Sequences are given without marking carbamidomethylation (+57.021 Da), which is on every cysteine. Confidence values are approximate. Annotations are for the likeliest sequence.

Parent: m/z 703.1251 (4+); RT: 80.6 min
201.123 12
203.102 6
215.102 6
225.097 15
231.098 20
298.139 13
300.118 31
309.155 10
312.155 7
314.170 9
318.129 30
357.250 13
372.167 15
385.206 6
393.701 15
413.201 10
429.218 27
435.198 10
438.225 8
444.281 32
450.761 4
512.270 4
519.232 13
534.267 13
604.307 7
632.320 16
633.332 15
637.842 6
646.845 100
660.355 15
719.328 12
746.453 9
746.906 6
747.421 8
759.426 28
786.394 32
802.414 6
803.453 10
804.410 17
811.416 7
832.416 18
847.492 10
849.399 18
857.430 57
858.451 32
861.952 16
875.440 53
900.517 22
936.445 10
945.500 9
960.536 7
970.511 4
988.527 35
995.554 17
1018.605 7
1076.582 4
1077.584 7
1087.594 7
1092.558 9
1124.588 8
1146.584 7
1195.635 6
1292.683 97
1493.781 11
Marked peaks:
mz,ion
646.845,y12^2+
1292.683,y12
857.430,b8-H2O
875.440,b8
988.527,b9
786.394,b7-H2O
444.281,y4
300.118,int DSP
318.129,int TES
759.426,y7
429.218,b8-H2O^2+
231.098,int TE
804.410,b7
995.554,y9
861.952,y16^2+
632.320,b5
660.355,y6
393.701,b7-H2O^2+
372.167,b3
225.097,b2
633.332,int PAEHVV
534.267,int PAEHV
357.250,y3
298.139,int PAE
519.232,b4
201.123,int VT
435.198,int PAEH
413.201,int DSPI
438.225,b8^2+
1124.588,y10
1087.594,b10
960.536,a9
811.416,y15^2+
746.906,y14^2+
1195.635,y11
802.414,y15-H2O^2+
637.842,y12-H2O^2+
203.102,int TE-CO
970.511,b9-H2O
Proposed sequence: SHFFLATALVTESIPAEHVVTDSPIK
Confidence in the match: almost certain
Could also be: none
Calculated monoisotopic mass: 2808.4698 Da
Intensity explained: 77%
Bond coverage: 18 of 25
Protein: Versican core protein (VCAN, P13611)
Organism: Homo sapiens
Measured neutral mass: 2808.471 Da

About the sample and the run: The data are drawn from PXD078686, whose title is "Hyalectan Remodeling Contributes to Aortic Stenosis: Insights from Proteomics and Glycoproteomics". The analysed material came from Homo sapiens. Human aortic valve leaflets from heart transplant donors (controls) and from patients with calcific aortic valve disease, the latter split into noncalcified and calcified regions, were profiled by extracellular matrix proteomics to study hyalectan remodelling. This dataset holds the guanidine hydrochloride (core matrisome) extracts. Recorded for this sample: material: aortic valve leaflet; extract: 4 M guanidine hydrochloride extract (core matrisome), deglycosylated. The protease here was trypsin. Spectra were acquired by HCD fragmentation; the instrument was Q Exactive HF.